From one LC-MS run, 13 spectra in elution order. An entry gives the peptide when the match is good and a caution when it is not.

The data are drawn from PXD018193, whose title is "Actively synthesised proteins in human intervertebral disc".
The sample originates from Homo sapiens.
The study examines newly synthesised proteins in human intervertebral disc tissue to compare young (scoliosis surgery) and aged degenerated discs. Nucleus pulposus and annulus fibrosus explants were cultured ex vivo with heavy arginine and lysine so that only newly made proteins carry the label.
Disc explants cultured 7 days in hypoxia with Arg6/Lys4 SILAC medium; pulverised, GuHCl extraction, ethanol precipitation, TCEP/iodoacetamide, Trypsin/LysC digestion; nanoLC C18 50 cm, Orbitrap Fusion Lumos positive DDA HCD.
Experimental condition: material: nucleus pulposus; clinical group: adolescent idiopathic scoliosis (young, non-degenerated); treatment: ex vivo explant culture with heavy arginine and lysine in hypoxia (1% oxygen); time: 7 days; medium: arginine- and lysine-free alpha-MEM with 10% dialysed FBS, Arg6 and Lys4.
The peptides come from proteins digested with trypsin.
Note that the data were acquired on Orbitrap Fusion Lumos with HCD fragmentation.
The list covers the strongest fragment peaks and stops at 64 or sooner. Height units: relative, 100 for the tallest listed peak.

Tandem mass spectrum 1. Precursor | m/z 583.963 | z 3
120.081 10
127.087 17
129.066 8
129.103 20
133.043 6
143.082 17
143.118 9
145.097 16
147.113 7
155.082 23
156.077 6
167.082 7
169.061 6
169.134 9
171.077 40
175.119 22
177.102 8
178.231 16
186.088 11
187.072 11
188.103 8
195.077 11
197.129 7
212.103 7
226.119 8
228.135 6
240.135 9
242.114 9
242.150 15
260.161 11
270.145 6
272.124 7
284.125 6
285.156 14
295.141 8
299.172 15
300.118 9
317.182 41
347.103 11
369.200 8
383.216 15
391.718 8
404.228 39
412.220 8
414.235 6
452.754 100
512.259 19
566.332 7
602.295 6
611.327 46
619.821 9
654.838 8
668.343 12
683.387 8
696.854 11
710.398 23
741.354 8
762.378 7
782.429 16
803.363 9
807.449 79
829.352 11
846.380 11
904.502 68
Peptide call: [Carbamyl]-KGTVAC[Carbamidomethyl]GEPPVVEHAR (0.35)
Marked peaks:
  175.119 y1
  383.216 y3
  512.259 y4
  611.327 y5
  710.398 y6
  807.449 y7
  404.228 y7++
  904.502 y8
  452.754 y8++
  846.380 b8
  619.821 b12++
  212.103 b2-NH3
  412.220 b4-NH3
  829.352 b8-NH3
  169.061 GE-H2O internal
  169.134 PV-CO internal
  187.072 GE internal
  197.129 PV internal
  284.125 GEP internal
  347.103 C[Carbamidomethyl]GE internal
  133.043 immonium C(cam)

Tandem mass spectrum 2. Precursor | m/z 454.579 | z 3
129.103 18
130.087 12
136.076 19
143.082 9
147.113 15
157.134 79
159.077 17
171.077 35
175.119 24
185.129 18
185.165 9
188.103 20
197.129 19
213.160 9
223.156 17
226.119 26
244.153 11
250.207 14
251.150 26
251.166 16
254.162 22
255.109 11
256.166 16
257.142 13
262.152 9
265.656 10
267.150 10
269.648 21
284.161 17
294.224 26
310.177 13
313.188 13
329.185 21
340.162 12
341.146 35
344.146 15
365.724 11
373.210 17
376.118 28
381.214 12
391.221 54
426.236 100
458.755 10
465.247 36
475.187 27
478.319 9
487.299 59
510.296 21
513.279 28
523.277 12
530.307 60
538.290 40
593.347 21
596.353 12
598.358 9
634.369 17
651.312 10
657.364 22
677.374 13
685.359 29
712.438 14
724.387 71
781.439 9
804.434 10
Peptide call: RPHFFFPK[Carbamyl]SR (0.90)
PTMs: carbamylation on K8 | Protein match: Clusterin (CLU, P10909) | Organism: Homo sapiens | Residues whose order the peaks leave open: R1-P2
Marked peaks:
  175.119 y1
  262.152 y2
  530.307 y4
  265.656 y4++
  677.374 y5
  254.162 b2
  391.221 b3
  538.290 b4
  269.648 b4++
  685.359 b5
  465.247 b7++
  513.279 y4-NH3
  257.142 y4-NH3++
  373.210 b3-H2O
  510.296 a4
  657.364 a5

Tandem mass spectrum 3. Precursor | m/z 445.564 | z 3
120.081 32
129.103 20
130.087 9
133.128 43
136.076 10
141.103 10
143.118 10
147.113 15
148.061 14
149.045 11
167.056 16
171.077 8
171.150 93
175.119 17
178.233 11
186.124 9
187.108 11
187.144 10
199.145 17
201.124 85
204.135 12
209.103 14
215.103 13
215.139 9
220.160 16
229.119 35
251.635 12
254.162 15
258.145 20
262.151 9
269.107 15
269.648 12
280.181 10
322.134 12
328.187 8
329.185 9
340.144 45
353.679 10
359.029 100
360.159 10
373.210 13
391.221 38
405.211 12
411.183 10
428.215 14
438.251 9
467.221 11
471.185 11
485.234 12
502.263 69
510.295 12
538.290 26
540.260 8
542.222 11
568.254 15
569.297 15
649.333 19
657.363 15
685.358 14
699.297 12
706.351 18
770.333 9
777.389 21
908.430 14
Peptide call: VVDLMAHMASK[Label:2H(4)]E (0.95)
PTMs: a SILAC label on K11 | Protein match: Glyceraldehyde-3-phosphate dehydrogenase (GAPDH, P04406) | Organism: Homo sapiens | Residues whose order the peaks leave open: D3-L4, A9-S10
Marked peaks:
  148.061 y1
  280.181 y2
  438.251 y4
  569.297 y5
  706.351 y6
  353.679 y6++
  777.389 y7
  908.430 y8
  199.145 b2
  171.150 a2
  328.187 VDL internal
  340.144 MAH internal
  360.159 DLM internal
  411.183 AHMA internal
  471.185 MAHM internal

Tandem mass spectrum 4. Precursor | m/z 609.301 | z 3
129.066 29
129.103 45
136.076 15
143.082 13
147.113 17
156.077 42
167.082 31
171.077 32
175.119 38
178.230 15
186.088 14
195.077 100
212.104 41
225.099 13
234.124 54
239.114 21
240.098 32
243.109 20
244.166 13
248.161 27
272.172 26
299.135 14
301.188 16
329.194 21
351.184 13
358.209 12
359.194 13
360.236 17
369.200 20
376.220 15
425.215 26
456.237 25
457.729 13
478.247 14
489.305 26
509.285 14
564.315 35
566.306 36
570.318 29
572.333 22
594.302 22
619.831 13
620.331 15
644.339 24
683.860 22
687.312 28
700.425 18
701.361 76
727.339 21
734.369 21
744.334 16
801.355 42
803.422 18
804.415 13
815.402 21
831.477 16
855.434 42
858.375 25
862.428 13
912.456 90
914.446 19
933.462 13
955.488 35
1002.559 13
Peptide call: HSTVFDNLPNPE[Carbamidomethyl]DRK (0.30); HSTVFDNLPNPED[Carbamidomethyl]RK (0.25)
Localization is not certain.
Marked peaks (first sequence):
  147.113 y1
  701.361 y5
  351.184 y5++
  815.402 y6
  912.456 y7
  225.099 b2
  425.215 b4
  687.312 b6
  801.355 b7
  914.446 b8
  129.103 y1-H2O

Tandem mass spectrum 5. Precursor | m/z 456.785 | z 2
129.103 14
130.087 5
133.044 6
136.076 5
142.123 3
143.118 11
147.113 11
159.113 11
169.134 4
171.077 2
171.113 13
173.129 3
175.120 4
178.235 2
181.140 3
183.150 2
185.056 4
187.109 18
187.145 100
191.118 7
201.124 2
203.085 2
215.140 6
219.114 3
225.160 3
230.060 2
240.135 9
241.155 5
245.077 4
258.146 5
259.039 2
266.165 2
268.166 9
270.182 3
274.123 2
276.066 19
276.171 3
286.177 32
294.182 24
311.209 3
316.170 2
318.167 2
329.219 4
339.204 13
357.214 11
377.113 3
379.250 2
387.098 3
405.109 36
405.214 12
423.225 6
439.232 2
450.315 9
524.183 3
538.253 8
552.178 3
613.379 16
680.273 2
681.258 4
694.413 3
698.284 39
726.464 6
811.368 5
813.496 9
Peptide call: VSIYGVIR[Label:13C(6)] (0.80)
Marked peaks:
  181.140 y1
  450.315 y4
  613.379 y5
  726.464 y6
  813.496 y7
  187.109 b2
  159.113 a2
  136.076 immonium Y

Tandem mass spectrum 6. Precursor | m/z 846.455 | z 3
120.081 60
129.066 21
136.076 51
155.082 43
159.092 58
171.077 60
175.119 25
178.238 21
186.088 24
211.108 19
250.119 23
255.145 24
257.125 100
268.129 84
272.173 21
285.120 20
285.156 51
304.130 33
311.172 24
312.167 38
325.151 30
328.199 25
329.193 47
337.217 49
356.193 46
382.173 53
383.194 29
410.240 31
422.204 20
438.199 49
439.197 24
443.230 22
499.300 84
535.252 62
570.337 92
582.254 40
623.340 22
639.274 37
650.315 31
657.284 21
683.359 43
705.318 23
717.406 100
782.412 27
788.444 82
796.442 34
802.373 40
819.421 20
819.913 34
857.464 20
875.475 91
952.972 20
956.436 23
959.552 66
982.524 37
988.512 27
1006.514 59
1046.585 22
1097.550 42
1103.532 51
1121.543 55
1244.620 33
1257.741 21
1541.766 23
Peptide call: AGQVVTIWAAGAGATHSPPTDLVWK[Label:2H(4)] (0.85)
PTMs: a SILAC label on K25 | Protein match: Prelamin-A/C (LMNA, P02545) | Organism: Homo sapiens | Residues whose order the peaks leave open: A1-G2, V5-H16, P18-V23, W24-K25
Marked peaks:
  337.217 y2
  959.552 y8
  1046.585 y9
  129.066 b2
  257.125 b3
  356.193 b4
  982.524 y19-H2O++
  328.199 a4
  159.092 immonium W

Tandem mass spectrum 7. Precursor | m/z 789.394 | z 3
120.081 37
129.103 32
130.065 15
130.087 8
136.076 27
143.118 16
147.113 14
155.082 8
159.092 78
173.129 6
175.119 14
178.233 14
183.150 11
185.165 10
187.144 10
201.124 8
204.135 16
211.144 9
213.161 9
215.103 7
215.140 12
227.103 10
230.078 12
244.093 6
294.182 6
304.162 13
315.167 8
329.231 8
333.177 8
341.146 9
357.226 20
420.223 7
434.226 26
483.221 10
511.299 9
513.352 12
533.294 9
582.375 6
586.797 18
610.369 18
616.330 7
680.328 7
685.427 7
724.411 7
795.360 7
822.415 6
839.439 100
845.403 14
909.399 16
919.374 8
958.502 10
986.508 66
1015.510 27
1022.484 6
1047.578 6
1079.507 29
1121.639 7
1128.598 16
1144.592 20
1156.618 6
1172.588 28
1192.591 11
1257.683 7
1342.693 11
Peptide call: RSLPGVNDFWLGINDM[Oxidation]VTEGK at M+2 (0.99)
PTMs: oxidation on M16 | Protein match: C-type lectin domain family 3 member A (CLEC3A, O75596) | Organism: Homo sapiens | Residues whose order the peaks leave open: R1-L3, P4-G5
Marked peaks:
  147.113 y1
  204.135 y2
  333.177 y3
  434.226 y4
  533.294 y5
  680.328 y6
  795.360 y7
  909.399 y8
  1022.484 y9
  1079.507 y10
  1192.591 y11
  357.226 b3
  511.299 b5
  610.369 b6
  724.411 b7
  839.439 b8
  420.223 b8++
  986.508 b9
  1172.588 b10
  586.797 b10++
  1342.693 b12
  129.103 y1-H2O
  130.087 y1-NH3
  315.167 y3-H2O
  616.330 y6-CH4SO
  845.403 y8-CH4SO
  1015.510 y10-CH4SO
  1128.598 y11-CH4SO
  822.415 b8-NH3
  329.231 a3
  582.375 a6
  1144.592 a10
  155.082 PG internal
  173.129 SL-CO internal
  183.150 LP-CO internal
  201.124 SL internal
  211.144 LP internal
  230.078 ND internal
  483.221 PGVND internal
  120.081 immonium F
  159.092 immonium W

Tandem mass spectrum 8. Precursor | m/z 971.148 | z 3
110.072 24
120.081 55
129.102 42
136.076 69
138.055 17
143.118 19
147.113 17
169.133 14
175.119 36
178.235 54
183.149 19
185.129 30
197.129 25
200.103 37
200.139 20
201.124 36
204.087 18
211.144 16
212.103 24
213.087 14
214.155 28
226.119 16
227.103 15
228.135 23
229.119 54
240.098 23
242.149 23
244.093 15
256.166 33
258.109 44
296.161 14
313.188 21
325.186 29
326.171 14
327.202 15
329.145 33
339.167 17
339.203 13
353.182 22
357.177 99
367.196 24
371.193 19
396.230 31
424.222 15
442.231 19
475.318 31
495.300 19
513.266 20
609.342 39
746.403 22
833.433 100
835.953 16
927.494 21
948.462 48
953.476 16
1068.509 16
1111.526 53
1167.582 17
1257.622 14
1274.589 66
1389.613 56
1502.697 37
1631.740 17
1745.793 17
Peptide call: VEQIAAIAQELNELDYYDSHNVNTR[Label:13C(6)] (0.99)
PTMs: a heavy SILAC label on R25 | Protein match: Alpha-actinin-4 (ACTN4, O43707) | Organism: Homo sapiens | Residues whose order the peaks leave open: V1-E2, I4-L11, N23-R25
Marked peaks:
  396.230 y3
  495.300 y4
  609.342 y5
  746.403 y6
  833.433 y7
  948.462 y8
  1111.526 y9
  1274.589 y10
  1389.613 y11
  1502.697 y12
  1631.740 y13
  1745.793 y14
  229.119 b2
  357.177 b3
  339.167 b3-H2O
  201.124 a2
  185.129 IA internal
  200.103 AQ internal
  200.139 LN-CO internal
  214.155 QI-CO internal
  228.135 LN internal
  240.098 EQ-H2O internal
  242.149 QI internal
  244.093 NE internal
  256.166 IAA internal
  258.109 EQ internal
  313.188 QIA internal
  327.202 AAIA internal
  329.145 AQE internal
  353.182 EQI-H2O internal
  371.193 EQI internal
  442.231 EQIA internal
  110.072 immonium H
  136.076 immonium Y

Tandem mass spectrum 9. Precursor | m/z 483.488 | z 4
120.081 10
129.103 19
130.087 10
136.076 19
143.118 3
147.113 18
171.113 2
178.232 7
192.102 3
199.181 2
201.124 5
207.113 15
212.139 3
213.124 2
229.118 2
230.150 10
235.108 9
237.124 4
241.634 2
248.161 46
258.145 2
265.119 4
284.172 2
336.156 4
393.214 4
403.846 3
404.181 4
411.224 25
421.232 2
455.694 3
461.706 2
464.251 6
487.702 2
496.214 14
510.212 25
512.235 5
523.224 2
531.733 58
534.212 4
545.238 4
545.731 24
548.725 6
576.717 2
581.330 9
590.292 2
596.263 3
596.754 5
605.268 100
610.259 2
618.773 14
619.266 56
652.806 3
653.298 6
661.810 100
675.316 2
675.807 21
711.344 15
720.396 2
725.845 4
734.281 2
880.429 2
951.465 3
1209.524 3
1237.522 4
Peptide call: LGEYYLQNAFLVAYTK with a calcium ion in place of two protons (+37.947 Da); the site is not settled (0.40)
Marked peaks:
  147.113 y1
  248.161 y2
  411.224 y3
  241.634 y4++
  581.330 y5
  171.113 b2
  1237.522 b10
  129.103 y1-H2O
  130.087 y1-NH3
  230.150 y2-H2O
  393.214 y3-H2O
  464.251 y4-H2O
  143.118 a2
  1209.524 a10
  336.156 AYT internal
  120.081 immonium F
  136.076 immonium Y

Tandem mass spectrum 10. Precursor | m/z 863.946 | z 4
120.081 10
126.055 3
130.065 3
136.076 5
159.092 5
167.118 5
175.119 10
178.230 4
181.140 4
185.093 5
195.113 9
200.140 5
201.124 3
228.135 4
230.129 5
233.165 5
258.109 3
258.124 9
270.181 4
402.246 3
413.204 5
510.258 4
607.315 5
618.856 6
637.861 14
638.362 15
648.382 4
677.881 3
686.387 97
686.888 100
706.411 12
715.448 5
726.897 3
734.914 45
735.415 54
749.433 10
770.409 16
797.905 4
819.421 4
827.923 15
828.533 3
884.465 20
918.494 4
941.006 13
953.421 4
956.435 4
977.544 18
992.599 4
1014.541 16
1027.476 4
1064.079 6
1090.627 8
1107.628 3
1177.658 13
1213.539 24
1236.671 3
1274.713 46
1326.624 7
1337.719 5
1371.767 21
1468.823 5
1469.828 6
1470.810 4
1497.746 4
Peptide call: YPPPAVESDAADIVFLIDSSEGVR[Label:13C(6)]PDGFAHIR[Label:13C(6)] (0.90)
PTMs: a heavy SILAC label on R24 and a heavy SILAC label on R32 | Protein match: Collagen alpha-3(VI) chain (COL6A3, P12111) | Organism: Homo sapiens | Residues whose order the peaks leave open: Y1-D9, A11-D12, S20-E21, G22-R24, P25-D26, G27-I31
Marked peaks:
  181.140 y1
  706.411 y6
  918.494 y8
  618.856 y11++
  726.897 y13++
  770.409 y14++
  827.923 y15++
  884.465 y16++
  941.006 y17++
  1014.541 y18++
  1064.079 y19++
  956.435 b9
  1027.476 b10
  1213.539 b12
  1326.624 b13
  258.109 DAA internal
  120.081 immonium F
  136.076 immonium Y

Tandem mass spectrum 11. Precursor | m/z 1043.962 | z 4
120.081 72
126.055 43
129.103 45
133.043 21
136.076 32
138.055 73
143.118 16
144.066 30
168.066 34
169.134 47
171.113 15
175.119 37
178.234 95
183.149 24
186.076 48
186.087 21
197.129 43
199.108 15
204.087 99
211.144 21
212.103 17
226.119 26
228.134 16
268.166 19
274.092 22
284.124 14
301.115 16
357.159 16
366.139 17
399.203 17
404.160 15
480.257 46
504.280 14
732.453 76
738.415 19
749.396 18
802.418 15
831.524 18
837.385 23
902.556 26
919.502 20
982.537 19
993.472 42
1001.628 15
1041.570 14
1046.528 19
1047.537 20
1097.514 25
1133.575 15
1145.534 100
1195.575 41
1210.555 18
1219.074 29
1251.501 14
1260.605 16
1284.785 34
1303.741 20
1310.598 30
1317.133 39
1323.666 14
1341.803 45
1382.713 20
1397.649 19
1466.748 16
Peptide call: DKC[Carbamidomethyl]PC[Carbamidomethyl]C[Carbamidomethyl]YGPLEC[Carbamidomethyl]PVFPTELAFALDTSEGVNQDTFGR, carrying a sodium ion in place of a proton (+21.982 Da) at an undetermined site (0.40)
Marked peaks:
  175.119 y1
  480.257 y4
  837.385 y7
  993.472 y9
  1310.598 y12
  1145.534 y21++
  1219.074 y22++
  1317.133 y24++
  404.160 b3
  1251.501 b10
  1210.555 y22-NH3++
  226.119 b2-H2O
  268.166 GPL internal
  357.159 C[Carbamidomethyl]PV internal
  120.081 immonium F
  133.043 immonium C(cam)
  136.076 immonium Y

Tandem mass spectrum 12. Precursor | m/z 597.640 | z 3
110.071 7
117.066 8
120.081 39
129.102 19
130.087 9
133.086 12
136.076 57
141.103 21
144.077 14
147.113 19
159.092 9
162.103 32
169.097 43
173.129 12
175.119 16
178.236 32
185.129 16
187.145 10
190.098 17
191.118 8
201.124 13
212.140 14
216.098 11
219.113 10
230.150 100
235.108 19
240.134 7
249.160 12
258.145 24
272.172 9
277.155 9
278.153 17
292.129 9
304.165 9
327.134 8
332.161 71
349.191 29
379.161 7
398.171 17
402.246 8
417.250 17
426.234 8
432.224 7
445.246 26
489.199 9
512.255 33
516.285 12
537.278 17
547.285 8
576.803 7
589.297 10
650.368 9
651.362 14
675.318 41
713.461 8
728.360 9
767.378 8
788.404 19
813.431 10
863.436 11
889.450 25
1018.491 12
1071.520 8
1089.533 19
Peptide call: [Carbamidomethyl]-SIPAYLAETLYYAMK (0.70)
Marked peaks:
  147.113 y1
  278.153 y2
  349.191 y3
  512.255 y4
  675.318 y5
  788.404 y6
  889.450 y7
  1018.491 y8
  1089.533 y9
  258.145 b2
  426.234 b4
  589.297 b5
  129.102 y1-H2O
  130.087 y1-NH3
  332.161 y3-NH3
  1071.520 y9-H2O
  240.134 b2-H2O
  117.066 a1
  230.150 a2
  141.103 PA-CO internal
  169.097 PA internal
  185.129 LA internal
  235.108 AY internal
  249.160 YL-CO internal
  277.155 YL internal
  327.134 YY internal
  398.171 YYA internal
  445.246 IPAY internal
  516.285 PAYLA internal
  136.076 immonium Y

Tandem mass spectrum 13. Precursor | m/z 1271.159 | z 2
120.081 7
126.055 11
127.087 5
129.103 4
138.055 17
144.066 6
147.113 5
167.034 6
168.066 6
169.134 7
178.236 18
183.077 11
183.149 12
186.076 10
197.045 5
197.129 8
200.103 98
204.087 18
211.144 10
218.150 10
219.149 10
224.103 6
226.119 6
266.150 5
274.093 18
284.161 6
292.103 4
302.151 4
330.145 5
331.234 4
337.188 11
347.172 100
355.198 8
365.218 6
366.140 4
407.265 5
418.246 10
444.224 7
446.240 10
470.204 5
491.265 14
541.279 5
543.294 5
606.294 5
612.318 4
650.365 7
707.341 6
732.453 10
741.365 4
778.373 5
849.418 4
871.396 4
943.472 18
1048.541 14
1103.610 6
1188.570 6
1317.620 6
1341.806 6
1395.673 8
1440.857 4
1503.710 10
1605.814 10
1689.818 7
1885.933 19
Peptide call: none found